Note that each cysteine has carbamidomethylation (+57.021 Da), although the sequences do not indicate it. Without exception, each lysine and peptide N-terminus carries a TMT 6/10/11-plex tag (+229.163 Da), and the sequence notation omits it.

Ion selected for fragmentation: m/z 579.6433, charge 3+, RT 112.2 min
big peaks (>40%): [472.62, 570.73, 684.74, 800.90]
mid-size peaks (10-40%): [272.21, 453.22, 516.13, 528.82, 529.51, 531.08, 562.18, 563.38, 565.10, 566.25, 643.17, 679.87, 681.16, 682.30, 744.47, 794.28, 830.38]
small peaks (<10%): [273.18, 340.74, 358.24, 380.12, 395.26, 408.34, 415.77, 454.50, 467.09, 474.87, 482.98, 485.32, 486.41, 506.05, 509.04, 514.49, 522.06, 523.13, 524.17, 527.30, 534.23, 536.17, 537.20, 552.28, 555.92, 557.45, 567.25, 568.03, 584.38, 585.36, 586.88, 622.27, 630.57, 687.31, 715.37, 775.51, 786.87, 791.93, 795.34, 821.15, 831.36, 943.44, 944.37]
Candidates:
#1 AALVMDLIDLT[Phospho]PR: 0.90
Modified residues: phosphorylation on T11
Elemental formula: C71[13C]4H131N17[15N]O24PS
Theoretical neutral mass: 1735.9146 Da
Precursor mass error: -3.8 ppm
Share of listed intensity explained: 43%
Backbone bonds with an ion: 9 of 12
Species: Homo sapiens
Neutral mass: 1735.908 Da
Annotated peaks: 272.21 (y2), 453.22 (y3), 566.25 (y4), 681.16 (y5), 794.28 (y6), 485.32 (b3), 584.38 (b4), 715.37 (b5), 830.38 (b6), 415.77 (b6 2+), 943.44 (b7), 472.62 (b7 2+), 528.82 (b8 2+), 643.17 (b10 2+), 684.74 (b11-H3PO4 2+), 567.25 (y4 M+1), 585.36 (b4 M+1), 682.30 (y5 M+1), 795.34 (y6 M+1), 831.36 (b6 M+1)

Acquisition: Taxon: Homo sapiens. Conditions of this sample: strain: HEK293T; material: cells; extract: phosphopeptide enrichment (Fe-NTA); fraction: 6. The protease used was trypsin. For these measurements the instrument was Orbitrap Fusion Lumos and fragmentation was done by CID. Low-resolution MS/MS; allow 0.5 m/z on fragment masses.